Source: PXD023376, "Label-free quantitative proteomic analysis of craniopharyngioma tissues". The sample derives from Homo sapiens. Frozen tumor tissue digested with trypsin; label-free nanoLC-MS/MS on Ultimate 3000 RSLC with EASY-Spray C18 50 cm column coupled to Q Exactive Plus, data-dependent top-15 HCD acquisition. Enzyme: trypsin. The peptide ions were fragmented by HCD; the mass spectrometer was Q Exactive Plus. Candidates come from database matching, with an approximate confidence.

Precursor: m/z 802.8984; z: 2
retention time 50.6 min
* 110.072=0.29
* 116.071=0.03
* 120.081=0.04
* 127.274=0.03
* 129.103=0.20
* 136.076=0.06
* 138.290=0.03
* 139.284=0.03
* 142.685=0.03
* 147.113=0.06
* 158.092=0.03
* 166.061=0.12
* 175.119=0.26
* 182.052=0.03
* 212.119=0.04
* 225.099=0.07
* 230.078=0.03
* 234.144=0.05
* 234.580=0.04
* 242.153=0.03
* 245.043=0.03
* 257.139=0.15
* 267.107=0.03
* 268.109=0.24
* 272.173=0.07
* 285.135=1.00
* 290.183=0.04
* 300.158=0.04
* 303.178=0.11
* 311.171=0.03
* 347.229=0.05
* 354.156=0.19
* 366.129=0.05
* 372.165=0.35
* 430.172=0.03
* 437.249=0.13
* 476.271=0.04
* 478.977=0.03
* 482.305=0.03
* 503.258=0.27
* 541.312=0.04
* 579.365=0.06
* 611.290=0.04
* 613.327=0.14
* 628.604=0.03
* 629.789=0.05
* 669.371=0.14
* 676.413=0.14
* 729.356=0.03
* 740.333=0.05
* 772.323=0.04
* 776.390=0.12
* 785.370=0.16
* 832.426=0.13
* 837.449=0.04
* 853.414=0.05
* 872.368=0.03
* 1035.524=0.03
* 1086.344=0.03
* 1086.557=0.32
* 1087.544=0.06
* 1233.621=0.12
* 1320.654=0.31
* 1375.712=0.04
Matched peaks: 110.072 (imm H); 120.081 (imm F); 129.103 (y1-H2O); 136.076 (imm Y); 147.113 (y1); 225.099 (int HS); 234.144 (y2); 257.139 (a2); 267.107 (int HE); 285.135 (b2); 311.171 (int PNV); 347.229 (y3); 354.156 (b3-H2O); 372.165 (b3); 430.172 (int YHE); 476.271 (y4); 611.290 (int PNVYH); 613.327 (y5); 629.789 (b10²⁺); 729.356 (y12²⁺); 740.333 (int PNVYHE); 776.390 (y6); 1086.557 (y9); 1233.621 (y10); 1320.654 (y11)
Peptide call: FHSFPNVYHELSK
Reliability: 0.99
Modified residues: none
Chemical formula: C76H105N19O20
Error: +2.4 ppm
Intensity explained: 58%
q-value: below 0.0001
Protein match: Lysophospholipase-like protein 1 (LYPLAL1, Q5VWZ2)
Protein positions: 203-215
Protein's organism: Homo sapiens
Precursor neutral mass: 1603.782 Da
Order taken from the database: P5-V7